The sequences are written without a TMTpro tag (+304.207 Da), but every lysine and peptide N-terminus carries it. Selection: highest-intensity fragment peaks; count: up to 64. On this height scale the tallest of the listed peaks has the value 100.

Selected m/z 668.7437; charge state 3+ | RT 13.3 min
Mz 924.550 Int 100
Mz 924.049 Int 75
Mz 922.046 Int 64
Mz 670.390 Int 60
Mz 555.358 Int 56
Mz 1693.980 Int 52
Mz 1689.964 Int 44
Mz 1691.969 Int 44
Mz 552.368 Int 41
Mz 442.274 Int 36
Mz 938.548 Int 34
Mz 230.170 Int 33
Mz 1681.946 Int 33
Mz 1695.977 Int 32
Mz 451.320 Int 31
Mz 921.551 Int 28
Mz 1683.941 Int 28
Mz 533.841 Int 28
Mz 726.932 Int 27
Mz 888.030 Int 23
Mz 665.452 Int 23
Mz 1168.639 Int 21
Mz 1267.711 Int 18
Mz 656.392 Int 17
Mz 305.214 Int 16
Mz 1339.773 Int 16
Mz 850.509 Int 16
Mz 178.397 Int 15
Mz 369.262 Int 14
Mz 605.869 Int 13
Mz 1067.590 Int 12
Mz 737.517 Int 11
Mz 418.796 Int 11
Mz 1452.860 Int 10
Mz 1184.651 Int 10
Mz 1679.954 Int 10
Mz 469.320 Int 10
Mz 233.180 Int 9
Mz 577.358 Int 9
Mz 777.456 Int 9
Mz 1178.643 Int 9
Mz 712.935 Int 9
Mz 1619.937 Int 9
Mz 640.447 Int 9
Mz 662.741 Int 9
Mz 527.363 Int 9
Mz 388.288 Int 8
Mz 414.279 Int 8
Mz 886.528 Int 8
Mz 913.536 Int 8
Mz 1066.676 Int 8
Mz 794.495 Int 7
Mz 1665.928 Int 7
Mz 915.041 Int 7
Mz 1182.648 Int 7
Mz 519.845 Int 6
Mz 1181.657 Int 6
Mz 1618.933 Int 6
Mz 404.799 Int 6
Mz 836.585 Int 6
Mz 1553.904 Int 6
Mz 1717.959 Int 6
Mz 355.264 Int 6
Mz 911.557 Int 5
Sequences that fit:
  KVTESGEITK 0.99
PTMs: only the fixed ones
Chemical formula: C70[13C]21H157N15[15N]6O27
Theoretical neutral mass: 2003.2084 Da
Backbone bonds with an ion: 9 of 9
Protein's organism: Saccharomyces cerevisiae
What each peak is: 305.214: cleaved tag | 369.262: b1^2 | 418.796: b2^2 | 451.320: y1 | 469.320: b3^2 | 533.841: b4^2 | 552.368: y2 | 577.358: b5^2 | 605.869: b6^2 | 662.741: precursor-H2O^3 | 665.452: y3 | 670.390: b7^2 | 726.932: b8^2 | 737.517: b1 | 777.456: b9^2 | 794.495: y4 | 836.585: b2 | 938.548: y6 | 1066.676: b4 | 1067.590: y7 | 1168.639: y8 | 1267.711: y9 | 1339.773: b7 | 1452.860: b8 | 1553.904: b9

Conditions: Species: Saccharomyces cerevisiae. Sample conditions: strain: W303; material: cells; genotype: wild type; medium: YEPD (yeast extract, peptone, glucose); method: TMT isobaric labelling. The proteins underwent trypsin digestion. The data were collected using HCD fragmentation.